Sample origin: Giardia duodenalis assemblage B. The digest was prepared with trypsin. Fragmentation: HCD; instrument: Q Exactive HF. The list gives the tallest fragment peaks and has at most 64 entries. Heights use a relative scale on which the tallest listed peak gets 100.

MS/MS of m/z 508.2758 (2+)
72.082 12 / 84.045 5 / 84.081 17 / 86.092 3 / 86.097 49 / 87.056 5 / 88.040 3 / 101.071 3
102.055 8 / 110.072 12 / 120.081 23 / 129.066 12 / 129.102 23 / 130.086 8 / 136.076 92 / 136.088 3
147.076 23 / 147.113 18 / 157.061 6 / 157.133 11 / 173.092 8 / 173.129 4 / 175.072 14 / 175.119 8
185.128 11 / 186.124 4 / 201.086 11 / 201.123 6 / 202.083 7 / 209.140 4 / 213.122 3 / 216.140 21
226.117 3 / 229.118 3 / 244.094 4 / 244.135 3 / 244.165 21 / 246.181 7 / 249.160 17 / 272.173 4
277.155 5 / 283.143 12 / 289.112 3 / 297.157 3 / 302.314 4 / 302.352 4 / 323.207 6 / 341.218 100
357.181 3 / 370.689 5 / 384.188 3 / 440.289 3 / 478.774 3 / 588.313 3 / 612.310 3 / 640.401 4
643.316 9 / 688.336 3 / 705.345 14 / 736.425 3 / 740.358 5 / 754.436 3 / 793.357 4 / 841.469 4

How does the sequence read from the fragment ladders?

For precursor m/z 508.2758 and charge 2+: neutral mass 1014.537 Da.

Stepping through the y ions from the C-terminus, beginning from water plus a proton (19.018):
y1 147.113: +128.095 = K
y2 244.165: +97.052 = P
y3 341.218: +97.053 = P
y4 440.289: +99.071 = V
y6 640.401: +200.112 = possibly L/I + S, or T + V
y7 754.436: +114.035 = N
y8 841.469: +87.033 = S
End of the y ladder to MH+: 174.08 = a gap consistent with S + S

Combined: <174.08>SN<200.112>VPPK. These steps give only the mass of each gap.

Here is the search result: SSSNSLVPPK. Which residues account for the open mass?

174.08 Da is SS, whose residues add up to 174.064.
200.112 Da is SL, whose residues add up to 200.116.
Peptide mass: 1014.535 Da (calculated).

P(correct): 99%
Assignments:
m/z 72.082: V immonium
m/z 84.081: K-NH3 immonium
m/z 86.097: L/I immonium
m/z 87.056: N immonium
m/z 129.102: y1-H2O
m/z 130.086: y1-NH3
m/z 147.076: a2
m/z 147.113: y1
m/z 157.061: b2-H2O
m/z 175.072: b2
m/z 244.094: b3-H2O
m/z 244.165: y2
m/z 289.112: internal SSN
m/z 323.207: y3-H2O
m/z 341.218: y3
m/z 440.289: y4
m/z 640.401: y6
m/z 736.425: y7-H2O
m/z 754.436: y7
m/z 841.469: y8